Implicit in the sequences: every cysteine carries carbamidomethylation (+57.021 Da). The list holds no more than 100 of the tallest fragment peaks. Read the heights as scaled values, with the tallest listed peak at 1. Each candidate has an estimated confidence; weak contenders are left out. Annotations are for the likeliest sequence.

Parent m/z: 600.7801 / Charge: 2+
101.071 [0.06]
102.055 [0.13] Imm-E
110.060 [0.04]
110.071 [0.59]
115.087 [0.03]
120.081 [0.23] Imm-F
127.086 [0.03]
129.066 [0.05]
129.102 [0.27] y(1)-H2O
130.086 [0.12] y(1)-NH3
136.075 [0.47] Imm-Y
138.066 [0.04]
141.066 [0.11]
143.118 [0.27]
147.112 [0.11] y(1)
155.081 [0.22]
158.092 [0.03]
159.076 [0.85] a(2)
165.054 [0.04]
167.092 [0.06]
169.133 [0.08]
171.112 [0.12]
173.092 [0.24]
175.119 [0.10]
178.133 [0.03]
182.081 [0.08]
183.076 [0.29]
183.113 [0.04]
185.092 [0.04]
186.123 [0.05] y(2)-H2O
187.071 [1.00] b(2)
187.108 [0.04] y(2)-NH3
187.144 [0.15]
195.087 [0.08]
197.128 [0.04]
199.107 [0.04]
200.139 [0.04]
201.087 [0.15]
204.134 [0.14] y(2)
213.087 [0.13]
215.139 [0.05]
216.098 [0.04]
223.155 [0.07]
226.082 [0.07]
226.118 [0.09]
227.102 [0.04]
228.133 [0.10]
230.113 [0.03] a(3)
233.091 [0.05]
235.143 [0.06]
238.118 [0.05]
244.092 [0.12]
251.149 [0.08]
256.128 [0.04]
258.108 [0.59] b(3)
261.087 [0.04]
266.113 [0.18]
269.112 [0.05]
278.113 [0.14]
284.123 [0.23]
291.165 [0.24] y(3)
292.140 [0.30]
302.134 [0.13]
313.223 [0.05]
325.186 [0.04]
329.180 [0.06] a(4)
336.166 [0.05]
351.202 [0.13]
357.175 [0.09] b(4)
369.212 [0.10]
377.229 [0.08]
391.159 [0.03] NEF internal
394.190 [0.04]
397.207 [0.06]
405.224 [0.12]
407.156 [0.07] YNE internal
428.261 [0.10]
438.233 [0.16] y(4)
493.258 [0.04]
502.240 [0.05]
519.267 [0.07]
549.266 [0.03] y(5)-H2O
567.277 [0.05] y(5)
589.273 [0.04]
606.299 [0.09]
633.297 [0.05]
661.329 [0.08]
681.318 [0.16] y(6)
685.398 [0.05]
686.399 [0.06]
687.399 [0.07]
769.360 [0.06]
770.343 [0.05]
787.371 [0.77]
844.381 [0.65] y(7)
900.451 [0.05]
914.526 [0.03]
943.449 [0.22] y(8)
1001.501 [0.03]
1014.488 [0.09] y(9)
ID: DAAVYNEFSGK [0.99]
Monoisotopic mass: 1199.5459 Da
Intensity explained: 44%
Cleavages seen: 9 of 10
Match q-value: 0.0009
Observed mass: 1199.546 Da
Residues whose order the peaks leave open: D1-A2

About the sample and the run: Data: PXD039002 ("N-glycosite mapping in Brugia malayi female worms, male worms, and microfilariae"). The sample originates from Brugia malayi. Sample details: material: microfilariae; time: microfilariae; treatment: PNGase F deglycosylation in 18O water; extract: total tryptic peptides (no enrichment). Digestion: trypsin. Data were collected with HCD fragmentation on Q Exactive.